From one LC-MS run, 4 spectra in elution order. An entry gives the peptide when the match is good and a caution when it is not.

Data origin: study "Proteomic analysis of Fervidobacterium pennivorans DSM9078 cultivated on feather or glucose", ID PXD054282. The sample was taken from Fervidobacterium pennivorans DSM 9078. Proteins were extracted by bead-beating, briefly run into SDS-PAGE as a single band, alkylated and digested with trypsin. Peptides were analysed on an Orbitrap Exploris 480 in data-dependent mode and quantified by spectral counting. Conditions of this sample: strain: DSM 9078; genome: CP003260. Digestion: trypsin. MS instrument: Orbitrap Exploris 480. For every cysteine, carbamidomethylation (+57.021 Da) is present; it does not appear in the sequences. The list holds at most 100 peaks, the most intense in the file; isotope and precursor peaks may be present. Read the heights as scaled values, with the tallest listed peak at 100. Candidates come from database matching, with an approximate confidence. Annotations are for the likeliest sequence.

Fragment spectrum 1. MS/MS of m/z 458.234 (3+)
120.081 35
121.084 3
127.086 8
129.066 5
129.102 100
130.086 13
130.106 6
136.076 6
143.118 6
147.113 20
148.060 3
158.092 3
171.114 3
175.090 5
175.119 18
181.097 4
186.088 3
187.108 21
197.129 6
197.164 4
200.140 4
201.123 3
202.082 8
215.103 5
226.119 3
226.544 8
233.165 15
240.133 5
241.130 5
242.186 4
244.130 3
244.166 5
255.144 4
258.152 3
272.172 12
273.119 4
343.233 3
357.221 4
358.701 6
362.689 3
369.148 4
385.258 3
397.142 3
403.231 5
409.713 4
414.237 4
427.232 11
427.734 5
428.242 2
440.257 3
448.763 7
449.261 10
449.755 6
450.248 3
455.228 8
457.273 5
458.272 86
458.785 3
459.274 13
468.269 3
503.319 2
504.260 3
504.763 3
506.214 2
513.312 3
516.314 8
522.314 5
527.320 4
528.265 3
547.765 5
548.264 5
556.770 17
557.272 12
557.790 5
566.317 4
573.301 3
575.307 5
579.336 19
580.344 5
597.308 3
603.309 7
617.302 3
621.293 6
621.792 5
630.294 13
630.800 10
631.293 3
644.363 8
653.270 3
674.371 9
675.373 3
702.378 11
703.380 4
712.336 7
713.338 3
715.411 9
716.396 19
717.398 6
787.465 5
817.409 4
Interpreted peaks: 175.119 (y1); 272.172 (y2); 385.258 (y3); 522.314 (y4); 579.336 (y5); 716.396 (y6); 358.701 (y6(2+)); 427.232 (y7(2+)); 528.265 (y9(2+)); 556.770 (y10(2+)); 158.092 (y1-17); 255.144 (y2-17); 547.765 (y10-18(2+)); 233.165 (a2); 120.081 (Imm-F); 121.084 (Imm-F M+1); 427.734 (y7(2+) M+1); 548.264 (y10-18(2+) M+1); 557.272 (y10(2+) M+1); 580.344 (y5 M+1); 717.398 (y6 M+1)
Candidate: IFGSDHHGHLPR, almost certain
Matched intensity: 26%
Cleavages seen: 9 of 11

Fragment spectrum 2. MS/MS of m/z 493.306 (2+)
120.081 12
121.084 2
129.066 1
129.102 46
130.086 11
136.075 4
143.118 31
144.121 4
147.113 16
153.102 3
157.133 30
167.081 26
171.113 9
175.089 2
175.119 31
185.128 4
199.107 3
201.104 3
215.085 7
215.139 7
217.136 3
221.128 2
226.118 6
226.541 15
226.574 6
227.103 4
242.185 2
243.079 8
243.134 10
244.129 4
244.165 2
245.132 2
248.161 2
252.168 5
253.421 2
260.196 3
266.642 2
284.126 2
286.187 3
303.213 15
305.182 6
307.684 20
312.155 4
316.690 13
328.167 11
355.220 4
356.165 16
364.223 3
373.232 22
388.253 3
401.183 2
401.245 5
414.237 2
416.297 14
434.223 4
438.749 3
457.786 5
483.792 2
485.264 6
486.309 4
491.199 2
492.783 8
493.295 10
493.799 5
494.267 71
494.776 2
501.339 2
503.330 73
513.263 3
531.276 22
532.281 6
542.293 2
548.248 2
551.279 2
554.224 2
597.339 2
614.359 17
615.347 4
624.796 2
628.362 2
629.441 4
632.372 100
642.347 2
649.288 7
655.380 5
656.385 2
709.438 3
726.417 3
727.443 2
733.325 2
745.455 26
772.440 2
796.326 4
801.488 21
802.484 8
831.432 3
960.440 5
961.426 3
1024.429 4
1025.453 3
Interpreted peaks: 147.113 (y1); 260.196 (y2); 388.253 (y3); 501.339 (y4); 629.441 (y5); 801.488 (y7); 401.245 (y7(2+)); 457.786 (y8(2+)); 185.128 (b2); 485.264 (b5); 726.417 (b7); 129.102 (y1-18); 130.086 (y1-17); 242.185 (y2-18); 727.443 (y6-17); 364.223 (y6-17(2+)); 157.133 (a2)
Candidate: AIGDKIQIK, highly likely
Matched intensity: 17%
Cleavages seen: 7 of 8

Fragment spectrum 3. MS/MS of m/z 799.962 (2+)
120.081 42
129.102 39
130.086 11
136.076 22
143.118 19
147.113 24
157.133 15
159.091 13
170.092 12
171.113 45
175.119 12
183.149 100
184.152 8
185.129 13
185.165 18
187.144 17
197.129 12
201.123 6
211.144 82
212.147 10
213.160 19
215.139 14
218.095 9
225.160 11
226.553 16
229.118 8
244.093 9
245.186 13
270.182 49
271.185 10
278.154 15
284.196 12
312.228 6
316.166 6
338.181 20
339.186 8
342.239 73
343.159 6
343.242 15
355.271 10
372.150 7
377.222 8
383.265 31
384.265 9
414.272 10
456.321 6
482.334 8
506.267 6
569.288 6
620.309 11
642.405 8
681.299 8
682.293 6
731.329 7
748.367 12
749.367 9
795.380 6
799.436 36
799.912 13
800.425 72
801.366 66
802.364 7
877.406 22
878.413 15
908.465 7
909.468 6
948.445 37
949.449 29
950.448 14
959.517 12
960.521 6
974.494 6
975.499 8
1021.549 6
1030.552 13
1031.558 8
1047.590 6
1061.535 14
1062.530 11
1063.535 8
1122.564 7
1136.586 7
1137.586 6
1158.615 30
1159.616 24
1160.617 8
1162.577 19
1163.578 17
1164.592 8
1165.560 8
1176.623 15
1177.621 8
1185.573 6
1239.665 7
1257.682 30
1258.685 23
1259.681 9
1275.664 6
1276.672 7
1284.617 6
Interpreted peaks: 245.186 (y2); 342.239 (y3); 456.321 (b4); 642.405 (b5); 959.517 (b8); 1030.552 (b9); 1158.615 (b10); 1257.682 (b11); 225.160 (b2-17); 1239.665 (b11-18); 159.091 (Imm-W); 343.242 (y3 M+1); 960.521 (b8 M+1); 1031.558 (b9 M+1); 1159.616 (b10 M+1); 1160.617 (b10 M+2); 1258.685 (b11 M+1); 1259.681 (b11 M+2)
Candidate: KITIWTSEAQVPIL, almost certain
Matched intensity: 18%
Cleavages seen: 7 of 13

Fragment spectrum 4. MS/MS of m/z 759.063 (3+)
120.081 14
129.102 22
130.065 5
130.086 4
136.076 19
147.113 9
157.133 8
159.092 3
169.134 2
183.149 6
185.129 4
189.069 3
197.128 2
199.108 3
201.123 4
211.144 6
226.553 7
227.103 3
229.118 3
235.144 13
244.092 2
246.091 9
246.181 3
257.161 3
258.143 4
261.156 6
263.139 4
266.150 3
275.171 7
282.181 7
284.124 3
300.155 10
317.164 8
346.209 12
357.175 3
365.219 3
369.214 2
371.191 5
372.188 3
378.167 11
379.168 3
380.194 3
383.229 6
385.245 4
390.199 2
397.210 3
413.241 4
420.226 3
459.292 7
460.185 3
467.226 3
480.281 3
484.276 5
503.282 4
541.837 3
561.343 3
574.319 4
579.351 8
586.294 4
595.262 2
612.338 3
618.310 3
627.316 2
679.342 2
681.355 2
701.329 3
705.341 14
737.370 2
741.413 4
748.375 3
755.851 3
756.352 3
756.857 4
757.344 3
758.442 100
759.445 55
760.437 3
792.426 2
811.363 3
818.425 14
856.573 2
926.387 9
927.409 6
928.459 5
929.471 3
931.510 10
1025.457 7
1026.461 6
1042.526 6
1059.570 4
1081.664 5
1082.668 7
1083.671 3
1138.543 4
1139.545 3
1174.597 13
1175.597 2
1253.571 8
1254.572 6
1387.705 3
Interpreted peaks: 147.113 (y1); 261.156 (y2); 390.199 (y3); 503.282 (y4); 618.310 (y5); 705.341 (y6); 818.425 (y7); 931.510 (y8); 1059.570 (y9); 1174.597 (y10); 1387.705 (y13); 612.338 (b6); 129.102 (y1-18); 130.086 (y1-17); 372.188 (y3-18); 1175.597 (y10 M+1)
Candidate: AAQVIEKM[Oxidation]GGVDQLISDLENK via the M+1 peak, less likely / AAQVIEKM[Oxidation]GGVDQLISDIENK via the M+1 peak, less likely / AAQVIEKM[Oxidation]GGVDQIISDIENK via the M+1 peak, less likely / AAQ[Deamidated]VIEKM[Oxidation]GGVDQLISDLENK, less likely